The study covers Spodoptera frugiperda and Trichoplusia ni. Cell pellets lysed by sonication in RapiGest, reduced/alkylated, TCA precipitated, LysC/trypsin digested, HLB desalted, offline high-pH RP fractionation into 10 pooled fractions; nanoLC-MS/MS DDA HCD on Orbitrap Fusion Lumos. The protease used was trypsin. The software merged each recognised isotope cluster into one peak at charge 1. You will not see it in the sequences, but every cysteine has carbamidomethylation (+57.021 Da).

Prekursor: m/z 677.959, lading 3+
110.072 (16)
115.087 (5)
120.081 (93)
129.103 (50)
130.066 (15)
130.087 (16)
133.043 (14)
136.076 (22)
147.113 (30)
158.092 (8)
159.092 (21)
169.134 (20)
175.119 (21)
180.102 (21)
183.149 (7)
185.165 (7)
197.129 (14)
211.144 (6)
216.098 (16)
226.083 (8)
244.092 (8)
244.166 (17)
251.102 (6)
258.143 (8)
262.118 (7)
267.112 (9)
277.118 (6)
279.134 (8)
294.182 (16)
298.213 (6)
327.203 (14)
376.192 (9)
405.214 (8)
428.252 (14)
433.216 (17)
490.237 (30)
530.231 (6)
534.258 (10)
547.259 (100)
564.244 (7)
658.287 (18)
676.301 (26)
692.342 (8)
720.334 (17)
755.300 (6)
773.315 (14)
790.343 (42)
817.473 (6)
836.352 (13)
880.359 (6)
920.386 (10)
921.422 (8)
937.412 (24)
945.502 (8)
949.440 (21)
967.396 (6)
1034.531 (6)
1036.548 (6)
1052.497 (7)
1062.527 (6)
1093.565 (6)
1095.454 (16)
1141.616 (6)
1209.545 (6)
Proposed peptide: KFEEWCSQFNEGGGGGSR (prob. 99%)
PTMs: only the fixed ones; Molecular formula: C86H122N26O30S; Share of listed intensity explained: 57%; Backbone bonds with an ion: 13 of 17
Fragment ions: 547.26: y7; 120.08: Imm-F; 790.34: y9; 490.24: y6; 676.30: y8; 937.41: y10; 159.09: Imm-W; 175.12: y1; 658.29: y8-H2O; 433.22: y5; 720.33: b5; 1095.45: b8; 216.10: internal-SQ; 773.32: y9-NH3; 133.04: Imm-C(cam); 534.26: b4; 920.39: y10-NH3; 376.19: y4; 158.09: y1-NH3; 244.09: internal-NE; 692.34: a5; 405.21: b3; 226.08: internal-NE-H2O; 262.12: internal-FN; 967.40: b7; 880.36: b6; 530.23: y7-NH3; 277.12: internal-FE